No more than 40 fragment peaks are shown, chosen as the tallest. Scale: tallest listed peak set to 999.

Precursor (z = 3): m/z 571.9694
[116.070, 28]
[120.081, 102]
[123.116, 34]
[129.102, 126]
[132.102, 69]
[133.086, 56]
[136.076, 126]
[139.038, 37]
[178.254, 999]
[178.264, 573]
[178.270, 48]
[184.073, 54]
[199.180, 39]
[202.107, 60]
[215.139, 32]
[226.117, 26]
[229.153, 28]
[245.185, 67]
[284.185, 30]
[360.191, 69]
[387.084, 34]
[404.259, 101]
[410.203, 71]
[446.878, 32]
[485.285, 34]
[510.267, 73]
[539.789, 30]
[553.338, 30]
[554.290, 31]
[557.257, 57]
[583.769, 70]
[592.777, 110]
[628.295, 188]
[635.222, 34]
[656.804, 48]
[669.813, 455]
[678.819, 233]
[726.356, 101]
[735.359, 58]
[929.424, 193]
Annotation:
- 132.102: y1 +I
- 245.185: y2 +I
- 929.424: b8
- 557.257: b10^2 +PS
- 592.777: b11^2 +A
- 628.295: b12^2 +A
- 678.819: b13^2 +T
- 735.359: b14^2 +L
- 583.769: b11-18^2
- 669.813: b13-18^2
- 726.356: b14-18^2
Peptide matches:
1. SSHRNSM(ox)IPSAATLII (90%)
Mods: oxidation on M7; Mass error: -0.9 ppm; Matched intensity: 35%; Backbone bonds with an ion: 7 of 15; Source protein: Calsyntenin-3 (CLSTN3, Q9BQT9); Residues: 837-852; Observed mass: 1712.886 Da

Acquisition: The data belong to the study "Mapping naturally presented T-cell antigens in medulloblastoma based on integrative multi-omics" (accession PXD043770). This sample is of Homo sapiens origin. Recorded for this sample: material: brain tumor tissue; clinical group: medulloblastoma; extract: HLA class II immunoprecipitation (Tü39 and L243). These are peptides measured without any protease digest. Precursors were fragmented using HCD; instrument: Orbitrap Fusion Lumos.